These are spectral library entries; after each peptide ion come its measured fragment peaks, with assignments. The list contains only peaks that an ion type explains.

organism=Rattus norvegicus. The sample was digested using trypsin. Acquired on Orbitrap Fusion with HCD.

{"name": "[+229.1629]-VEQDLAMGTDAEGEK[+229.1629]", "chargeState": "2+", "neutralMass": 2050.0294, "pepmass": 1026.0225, "ms2": [[230.1701,1.000,"tag ion"],[301.2437,0.197,"a1"],[329.2385,0.156,"b1"],[357.1772,0.028,"QDL internal"],[376.2762,0.177,"y1"],[430.2860,0.051,"a2"],[458.2812,0.155,"b2"],[505.3185,0.033,"y2"],[562.3400,0.104,"y3"],[586.3403,0.080,"b3"],[691.3829,0.025,"y4"],[701.3664,0.420,"b4"],[762.4191,0.051,"y5"],[786.4566,0.030,"a5"],[814.4515,0.067,"b5"],[885.4882,0.080,"b6"],[1035.5153,0.030,"y8"]]}
Confidence: near certain

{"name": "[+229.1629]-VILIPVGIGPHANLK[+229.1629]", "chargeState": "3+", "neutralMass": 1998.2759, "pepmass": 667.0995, "ms2": [[230.1701,1.000,"tag ion"],[254.1498,0.075,"PVG internal"],[301.2436,0.115,"a1"],[329.2388,0.193,"b1"],[376.2764,0.538,"y1"],[442.3228,0.214,"b2"],[489.3604,0.152,"y2"],[555.4073,0.433,"b3"],[603.4033,0.142,"y3"],[674.4407,0.207,"y4"]]}
Confidence: near certain

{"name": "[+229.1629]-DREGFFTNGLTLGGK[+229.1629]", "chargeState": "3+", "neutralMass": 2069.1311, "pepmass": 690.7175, "ms2": [[120.0806,0.291,"imm F"],[230.1701,0.382,"tag ion"],[345.1971,0.075,"b1"],[376.2762,0.137,"y1"],[433.2972,0.193,"y2"],[490.3189,1.000,"y3"],[491.2534,0.070,"b6++"],[532.7721,0.063,"b7-H2O++"],[541.7775,0.105,"b7++"],[598.7986,0.336,"b8++"],[603.4031,0.336,"y4"],[613.3127,0.205,"b3-NH3"],[618.7987,0.056,"b9-NH3++"],[627.3094,0.424,"b9++"],[670.3419,0.113,"b4-NH3"],[683.8522,0.107,"b10++"],[704.4507,0.338,"y5"],[725.3698,0.095,"b11-H2O++"],[725.8710,0.106,"b11-H2O++ isotope"],[817.4044,0.232,"b5-NH3"],[964.4731,0.068,"b6-NH3"],[1196.5875,0.055,"b8"],[1225.6156,0.107,"a9"],[1253.6111,0.113,"b9"]]}
Confidence: near certain